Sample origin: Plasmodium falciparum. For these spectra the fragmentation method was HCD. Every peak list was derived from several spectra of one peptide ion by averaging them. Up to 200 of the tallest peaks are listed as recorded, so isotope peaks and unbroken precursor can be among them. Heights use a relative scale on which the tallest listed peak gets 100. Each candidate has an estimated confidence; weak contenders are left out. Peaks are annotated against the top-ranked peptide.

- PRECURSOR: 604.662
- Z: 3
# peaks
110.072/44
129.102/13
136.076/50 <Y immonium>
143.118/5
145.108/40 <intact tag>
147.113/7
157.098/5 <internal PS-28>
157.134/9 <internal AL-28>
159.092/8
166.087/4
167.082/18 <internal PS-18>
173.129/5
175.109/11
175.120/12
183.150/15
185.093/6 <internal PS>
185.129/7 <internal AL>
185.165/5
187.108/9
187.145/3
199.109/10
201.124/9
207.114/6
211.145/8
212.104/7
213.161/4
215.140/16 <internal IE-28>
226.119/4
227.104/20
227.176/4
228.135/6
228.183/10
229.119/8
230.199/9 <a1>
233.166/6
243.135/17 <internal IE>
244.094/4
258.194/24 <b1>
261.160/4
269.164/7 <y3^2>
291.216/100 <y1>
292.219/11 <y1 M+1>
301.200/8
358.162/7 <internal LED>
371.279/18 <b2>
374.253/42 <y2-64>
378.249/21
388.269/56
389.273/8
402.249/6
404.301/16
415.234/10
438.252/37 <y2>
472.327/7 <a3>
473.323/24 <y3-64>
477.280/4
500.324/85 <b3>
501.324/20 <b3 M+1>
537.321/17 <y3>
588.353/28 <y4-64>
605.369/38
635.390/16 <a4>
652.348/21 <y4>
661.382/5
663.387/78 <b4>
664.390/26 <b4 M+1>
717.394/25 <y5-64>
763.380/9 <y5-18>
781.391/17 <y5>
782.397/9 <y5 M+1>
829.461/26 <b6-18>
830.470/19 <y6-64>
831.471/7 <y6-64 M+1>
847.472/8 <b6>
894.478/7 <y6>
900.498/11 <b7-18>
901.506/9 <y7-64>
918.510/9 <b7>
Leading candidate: [iTRAQ4plex]-LIEYPSALEDVM[Oxidation]K[iTRAQ4plex], 99%
Mods: an iTRAQ 4-plex tag on the N-terminus, oxidation on M12 and an iTRAQ 4-plex tag on K13; Chemical formula: C76[13C]6H134N16[15N]2O25S; Theoretical neutral mass: 1810.9630 Da; Share of listed intensity explained: 68%; Backbone bonds with an ion: 11 of 12; Source protein: Hsp70-Hsp90 organising protein (HOP, Q8ILC1); Position in protein: 425-437; Residues whose order the peaks leave open: P5-S6